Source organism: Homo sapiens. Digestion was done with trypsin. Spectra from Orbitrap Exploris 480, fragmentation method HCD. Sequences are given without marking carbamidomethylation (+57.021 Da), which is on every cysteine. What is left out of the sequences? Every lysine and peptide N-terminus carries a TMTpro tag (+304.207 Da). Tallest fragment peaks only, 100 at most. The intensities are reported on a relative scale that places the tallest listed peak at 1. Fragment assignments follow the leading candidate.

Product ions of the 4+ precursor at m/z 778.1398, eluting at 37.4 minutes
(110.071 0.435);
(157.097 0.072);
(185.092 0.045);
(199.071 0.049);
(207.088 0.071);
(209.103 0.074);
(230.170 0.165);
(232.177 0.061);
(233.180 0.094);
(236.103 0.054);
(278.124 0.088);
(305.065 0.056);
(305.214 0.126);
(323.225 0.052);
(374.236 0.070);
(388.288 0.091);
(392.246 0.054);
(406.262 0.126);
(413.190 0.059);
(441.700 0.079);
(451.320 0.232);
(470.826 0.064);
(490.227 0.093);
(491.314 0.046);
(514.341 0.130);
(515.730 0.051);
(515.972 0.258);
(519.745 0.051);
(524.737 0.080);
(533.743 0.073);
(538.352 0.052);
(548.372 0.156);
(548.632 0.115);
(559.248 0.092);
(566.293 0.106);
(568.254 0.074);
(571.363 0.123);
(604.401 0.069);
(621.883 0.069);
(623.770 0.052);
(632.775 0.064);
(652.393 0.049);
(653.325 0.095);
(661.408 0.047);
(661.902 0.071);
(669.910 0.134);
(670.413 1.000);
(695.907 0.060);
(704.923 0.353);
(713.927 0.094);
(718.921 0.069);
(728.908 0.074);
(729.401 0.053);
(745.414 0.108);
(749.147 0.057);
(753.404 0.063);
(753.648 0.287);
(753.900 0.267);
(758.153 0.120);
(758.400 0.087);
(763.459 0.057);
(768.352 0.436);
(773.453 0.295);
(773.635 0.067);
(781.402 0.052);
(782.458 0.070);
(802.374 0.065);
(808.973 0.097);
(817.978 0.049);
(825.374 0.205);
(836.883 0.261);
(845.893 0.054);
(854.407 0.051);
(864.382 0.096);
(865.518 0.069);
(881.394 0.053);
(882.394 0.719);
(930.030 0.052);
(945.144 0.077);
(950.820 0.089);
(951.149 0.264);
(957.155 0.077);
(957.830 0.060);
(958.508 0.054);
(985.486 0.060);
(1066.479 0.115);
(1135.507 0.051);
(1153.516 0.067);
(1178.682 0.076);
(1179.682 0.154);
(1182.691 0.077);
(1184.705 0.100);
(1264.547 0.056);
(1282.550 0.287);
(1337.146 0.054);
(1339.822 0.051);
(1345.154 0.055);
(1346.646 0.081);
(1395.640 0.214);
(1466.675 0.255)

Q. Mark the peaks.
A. 451.320 [y1 +K], 470.826 [y3^2 +GK], 514.341 [y4^2 +S], 571.363 [y5^2 +N], 621.883 [y6^2 +T], 1339.822 [y7 +P], 670.413 [y7^2], 548.632 [y9^3 +HS(ph)], 781.402 [y17^3], 406.262 [b1 +T], 566.293 [b2 +C], 653.325 [b3 +S], 768.352 [b4 +D], 825.374 [b5 +G], 882.394 [b6 +G], 1066.479 [b8 +PS], 1153.516 [b9 +S], 1282.550 [b10 +E], 1395.640 [b11 +L], 1466.675 [b12 +A], 802.374 [b13^2 +H], 661.408 [y7-H2O^2], 661.902 [y7-NH3^2], 704.923 [y8-H3PO4^2], 773.453 [y9-H3PO4^2], 808.973 [y10-H3PO4^2], 865.518 [y11-H3PO4^2], 930.030 [y12-H3PO4^2], 864.382 [b6-H2O], 1135.507 [b9-H2O], 1264.547 [b10-H2O], 836.883 [b14-H3PO4^2], 753.648 [p-H3PO4^4], 773.635 [p-H2O^4], 157.097 [int(PS-CO)], 185.092 [int(PS)], 209.103 [int(AH)], 305.065 [int(HS(ph))], 110.071 [immonium H], 305.214 [cleaved tag], 753.900 [p-H3PO4^4 M+1]

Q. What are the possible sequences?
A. TCSDGGPSSELAHS(ph)PTNSGKK (near certain, 99%)

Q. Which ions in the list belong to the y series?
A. y1, y3, y4, y5, y6, y7, y9 and y17.